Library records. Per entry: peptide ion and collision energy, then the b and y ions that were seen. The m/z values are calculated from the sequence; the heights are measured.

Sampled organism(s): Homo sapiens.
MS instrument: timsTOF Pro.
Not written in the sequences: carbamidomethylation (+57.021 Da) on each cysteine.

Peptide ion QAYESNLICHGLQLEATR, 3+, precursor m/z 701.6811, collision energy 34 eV
363.1663 468 b(3)
476.2463 335 y(4)
492.2089 526 b(4)
512.7803 473 y(9)++
589.3304 701 y(5)
592.7957 691 y(10)++
649.3377 441 y(11)++
693.2839 244 b(6)
717.3890 478 y(6)
762.9012 643 y(13)++
806.4172 473 y(14)++
830.4730 101 y(7)
870.9385 404 y(15)++
887.4945 999 y(8)
952.4702 367 y(16)++
1024.5535 361 y(9)
1184.5841 266 y(10)

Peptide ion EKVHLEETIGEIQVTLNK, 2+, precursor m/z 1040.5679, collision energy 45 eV
357.2133 718 b(3)
475.2875 726 y(4)
494.2722 572 b(4)
574.3559 563 y(5)
607.3562 490 b(5)
702.4145 736 y(6)
736.3988 690 b(6)
815.4985 581 y(7)
865.4414 908 b(7)
944.5411 472 y(8)
966.4891 345 b(8)
1001.5626 999 y(9)
1079.5731 336 b(9)
1215.6943 490 y(11)
1378.7213 209 b(12)

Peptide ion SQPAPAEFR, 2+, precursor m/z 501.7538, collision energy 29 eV
216.0979 80 b(2)
322.1874 51 y(2)
384.1878 38 b(4)
451.2299 76 y(3)
522.2671 124 y(4)
619.3198 329 y(5)
690.3569 106 y(6)
787.4097 999 y(7)

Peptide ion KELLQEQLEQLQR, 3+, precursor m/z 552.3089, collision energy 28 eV
258.1448 205 b(2)
416.2616 410 y(3)
435.2400 648 b(7)++
484.3130 486 b(4)
544.3202 999 y(4)
586.3069 427 y(9)++
612.3715 491 b(5)
673.3628 654 y(5)
741.4141 200 b(6)
786.4468 432 y(6)
869.4727 362 b(7)
914.5054 464 y(7)
982.5568 232 b(8)
1043.5480 113 y(8)

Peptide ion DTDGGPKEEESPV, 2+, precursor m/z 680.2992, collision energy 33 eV
215.1390 932 y(2)
302.1711 449 y(3)
332.1089 438 b(3)
389.1303 382 b(4)
446.1518 657 b(5)
560.2562 662 y(5)
671.2995 836 b(7)
800.3421 629 b(8)
817.3938 359 y(7)
914.4465 685 y(8)
929.3847 606 b(9)
971.4680 415 y(9)
1028.4895 298 y(10)
1058.4272 595 b(10)
1143.5165 342 y(11)
1145.4594 999 b(11)

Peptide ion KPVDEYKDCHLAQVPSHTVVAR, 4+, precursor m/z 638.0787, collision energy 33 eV
226.1550 47 b(2)
246.1561 75 y(2)
273.1739 56 y(5)++
325.2234 37 b(3)
341.7034 59 y(6)++
345.2245 42 y(3)
385.2194 29 y(7)++
433.7458 276 y(8)++
440.2504 52 b(4)
444.2929 223 y(4)
483.2800 62 y(9)++
488.2427 72 b(8)++
545.3406 334 y(5)
547.3093 67 y(10)++
568.2581 45 b(9)++
569.2930 52 b(5)
582.8278 169 y(11)++
636.7875 122 b(10)++
639.3699 118 y(12)++
682.3995 258 y(6)
693.3295 104 b(11)++
707.8993 52 y(13)++
728.8481 105 b(12)++
732.3563 109 b(6)
769.4315 195 y(7)
787.9146 54 y(14)++
792.8774 40 b(13)++
842.4116 96 b(14)++
845.4281 105 y(15)++
860.4512 41 b(7)
866.4843 999 y(8)
909.4756 105 y(16)++
934.4540 67 b(16)++
965.5527 109 y(9)
975.4782 77 b(8)
991.0073 62 y(17)++
1002.9835 64 b(17)++
1055.5286 62 y(18)++
1093.6113 90 y(10)
1113.0420 60 y(19)++
1162.5763 52 y(20)++
1164.6484 111 y(11)
1272.5677 22 b(10)
1277.7324 35 y(12)
1414.7914 21 y(13)

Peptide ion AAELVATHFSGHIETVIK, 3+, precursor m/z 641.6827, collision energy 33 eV
272.1241 999 b(3)
385.2082 309 b(4)
514.2640 368 b(10)++
589.3555 381 y(5)
634.3433 372 y(11)++
684.8671 440 y(12)++
702.4396 415 y(6)
720.3857 508 y(13)++
769.9199 372 y(14)++
826.4620 542 y(15)++
896.5200 305 y(8)
983.5520 330 y(9)
1084.5422 618 b(11)
1130.6205 93 y(10)

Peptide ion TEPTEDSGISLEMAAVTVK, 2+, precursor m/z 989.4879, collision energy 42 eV
446.2973 833 y(4)
588.3715 323 y(6)
719.4120 780 y(7)
961.5387 999 y(9)
1130.5211 666 b(11)
1218.6763 208 y(12)

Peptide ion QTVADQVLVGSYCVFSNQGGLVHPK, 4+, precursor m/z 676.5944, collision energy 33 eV
329.1819 245 b(3)
480.2929 849 y(4)
643.3046 353 b(6)
650.3984 449 y(6)
707.4199 136 y(7)
742.3730 285 b(7)
803.3958 605 y(14)++
835.4785 537 y(8)
846.9117 333 y(15)++
855.4570 734 b(8)
875.4225 686 y(16)++
924.9567 999 y(17)++
949.5214 455 y(9)
1011.5469 122 b(10)
1036.5535 754 y(10)
1183.6218 394 y(11)
1282.6903 204 y(12)

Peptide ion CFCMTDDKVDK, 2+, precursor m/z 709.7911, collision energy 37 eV
308.1064 999 b(2)
361.2082 302 y(3)
468.1370 683 b(3)
604.3301 575 y(5)
719.3570 870 y(6)
820.4047 280 y(7)
951.4452 453 y(8)
1111.4758 518 y(9)
1157.4424 352 b(9)

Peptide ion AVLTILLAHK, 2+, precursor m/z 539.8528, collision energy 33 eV
284.1717 999 y(2)
355.2088 248 y(3)
468.2929 411 y(4)
498.3286 283 b(5)
581.3770 851 y(5)
611.4127 280 b(6)
694.4610 273 y(6)
795.5087 189 y(7)
795.5339 170 b(8)
908.5928 490 y(8)

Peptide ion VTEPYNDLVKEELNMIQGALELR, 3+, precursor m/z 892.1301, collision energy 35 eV
288.2030 413 y(2)
330.1660 336 b(3)
417.2456 510 y(3)
427.2187 474 b(4)
450.2691 479 y(8)++
530.3297 469 y(4)
590.2820 433 b(5)
601.3668 209 y(5)
644.8246 438 b(11)++
658.3882 999 y(6)
709.3459 729 b(12)++
758.3954 612 y(13)++
786.4468 515 y(7)
822.4429 46 y(14)++
822.9094 433 b(14)++
871.9771 347 y(15)++
888.4296 438 b(15)++
899.5309 398 y(8)
944.9717 566 b(16)++
986.0326 719 y(17)++
1009.0010 398 b(17)++
1030.5714 306 y(9)
1073.0303 189 b(19)++
1124.5857 545 y(19)++
1144.6143 265 y(10)
1173.1121 341 y(20)++
1194.0936 341 b(21)++
1237.6334 489 y(21)++
1288.6420 484 b(11)
1417.6846 357 b(12)
1644.8115 367 b(14)

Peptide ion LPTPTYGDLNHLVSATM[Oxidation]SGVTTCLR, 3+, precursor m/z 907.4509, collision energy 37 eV
448.2337 842 y(3)
549.2814 703 y(4)
749.3975 555 y(6)
806.4189 638 y(7)
893.4509 888 y(8)
938.4744 999 y(17)++
1024.4987 222 y(19)++

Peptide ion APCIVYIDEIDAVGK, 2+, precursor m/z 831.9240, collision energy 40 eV
303.2027 396 y(3)
329.1278 219 b(3)
374.2398 189 y(4)
442.2119 990 b(4)
489.2668 354 y(5)
541.2803 288 b(5)
602.3508 273 y(6)
704.3436 999 b(6)
817.4277 192 b(7)
846.4203 249 y(8)
959.5044 408 y(9)
1061.4972 102 b(9)
1122.5677 150 y(10)
1221.6361 288 y(11)
1334.7202 204 y(12)
1494.7509 312 y(13)
1516.7352 180 b(14)